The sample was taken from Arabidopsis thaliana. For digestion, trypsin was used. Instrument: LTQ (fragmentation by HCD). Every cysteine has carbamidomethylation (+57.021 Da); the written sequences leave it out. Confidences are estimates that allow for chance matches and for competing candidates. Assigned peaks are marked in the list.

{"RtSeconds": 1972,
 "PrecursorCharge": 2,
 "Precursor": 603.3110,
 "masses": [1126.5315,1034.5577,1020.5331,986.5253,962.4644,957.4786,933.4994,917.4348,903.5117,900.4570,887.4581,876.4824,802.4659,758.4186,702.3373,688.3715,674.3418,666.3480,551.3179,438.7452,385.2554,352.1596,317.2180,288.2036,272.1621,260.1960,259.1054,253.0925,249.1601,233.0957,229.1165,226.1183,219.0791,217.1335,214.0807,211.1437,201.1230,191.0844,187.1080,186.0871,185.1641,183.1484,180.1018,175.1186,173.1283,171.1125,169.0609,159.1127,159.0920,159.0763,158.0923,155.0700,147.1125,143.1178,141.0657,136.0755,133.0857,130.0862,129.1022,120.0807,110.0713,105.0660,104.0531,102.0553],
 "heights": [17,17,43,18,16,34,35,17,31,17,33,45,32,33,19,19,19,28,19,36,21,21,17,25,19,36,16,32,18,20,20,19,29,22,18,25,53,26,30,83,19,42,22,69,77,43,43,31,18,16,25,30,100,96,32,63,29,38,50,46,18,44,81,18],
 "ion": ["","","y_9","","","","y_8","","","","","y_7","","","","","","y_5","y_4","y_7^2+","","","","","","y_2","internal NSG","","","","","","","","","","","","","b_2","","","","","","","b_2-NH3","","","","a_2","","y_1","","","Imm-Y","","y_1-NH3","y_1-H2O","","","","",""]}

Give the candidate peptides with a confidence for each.
ANSGPLDQYLK
How sure: very high
Alternatives: none found